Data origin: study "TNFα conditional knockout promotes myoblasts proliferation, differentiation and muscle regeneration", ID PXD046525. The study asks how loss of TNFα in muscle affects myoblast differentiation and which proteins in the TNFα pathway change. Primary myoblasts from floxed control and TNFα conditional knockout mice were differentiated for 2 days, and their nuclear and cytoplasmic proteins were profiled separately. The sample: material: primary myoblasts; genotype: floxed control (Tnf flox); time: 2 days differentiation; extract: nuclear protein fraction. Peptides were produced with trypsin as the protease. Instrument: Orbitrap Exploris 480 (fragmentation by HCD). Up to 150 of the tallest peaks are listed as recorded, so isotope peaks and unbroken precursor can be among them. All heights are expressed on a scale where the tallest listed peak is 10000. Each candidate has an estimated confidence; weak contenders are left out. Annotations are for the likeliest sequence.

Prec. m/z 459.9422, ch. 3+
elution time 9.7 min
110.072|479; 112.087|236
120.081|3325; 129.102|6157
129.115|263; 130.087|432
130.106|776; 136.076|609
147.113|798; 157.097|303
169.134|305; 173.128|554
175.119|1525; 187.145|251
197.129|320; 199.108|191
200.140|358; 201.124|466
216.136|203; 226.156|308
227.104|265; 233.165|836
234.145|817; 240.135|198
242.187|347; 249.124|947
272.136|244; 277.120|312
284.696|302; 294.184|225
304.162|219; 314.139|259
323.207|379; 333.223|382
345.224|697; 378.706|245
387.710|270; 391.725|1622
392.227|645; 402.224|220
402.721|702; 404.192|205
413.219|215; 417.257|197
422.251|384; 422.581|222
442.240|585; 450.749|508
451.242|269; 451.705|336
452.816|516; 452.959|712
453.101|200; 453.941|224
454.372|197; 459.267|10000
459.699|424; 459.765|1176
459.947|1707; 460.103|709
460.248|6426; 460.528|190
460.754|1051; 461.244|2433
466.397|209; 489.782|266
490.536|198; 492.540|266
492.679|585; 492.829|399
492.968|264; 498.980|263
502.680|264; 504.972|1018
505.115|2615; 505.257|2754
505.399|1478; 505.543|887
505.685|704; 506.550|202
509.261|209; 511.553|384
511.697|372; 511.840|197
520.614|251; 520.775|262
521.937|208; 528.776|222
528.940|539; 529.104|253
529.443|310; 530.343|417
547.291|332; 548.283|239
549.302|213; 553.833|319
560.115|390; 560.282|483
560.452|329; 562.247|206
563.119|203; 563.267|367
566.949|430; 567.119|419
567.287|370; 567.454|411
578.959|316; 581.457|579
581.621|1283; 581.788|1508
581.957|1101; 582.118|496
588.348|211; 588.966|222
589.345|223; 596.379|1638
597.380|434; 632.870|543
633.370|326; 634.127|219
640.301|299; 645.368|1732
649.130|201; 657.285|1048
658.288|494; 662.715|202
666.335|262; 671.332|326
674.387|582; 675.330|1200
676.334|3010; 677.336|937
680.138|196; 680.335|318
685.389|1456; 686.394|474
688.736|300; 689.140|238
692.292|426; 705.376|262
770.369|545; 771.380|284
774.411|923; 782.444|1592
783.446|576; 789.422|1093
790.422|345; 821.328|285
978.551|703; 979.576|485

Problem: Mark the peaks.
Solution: {"147.113": "y1", "234.145": "y2", "685.389": "y6", "782.444": "y7", "391.725": "y7^2", "978.551": "y9", "489.782": "y9^2", "553.833": "y10^2", "589.345": "y11^2", "632.870": "y12^2", "422.251": "y12^3", "201.124": "b2", "596.379": "b6", "129.102": "y1-H2O", "130.087": "y1-NH3", "216.136": "y2-H2O", "173.128": "a2", "453.941": "p-H2O^3", "130.106": "y1-H2O M+1", "392.227": "y7^2 M+1", "422.581": "y12^3 M+1", "597.380": "b6 M+1", "633.370": "y12^2 M+1", "686.394": "y6 M+1", "783.446": "y7 M+1"}

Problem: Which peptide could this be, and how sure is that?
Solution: LSAKPVPPKPESK
Est. probability: 99%
Alternative assignments: -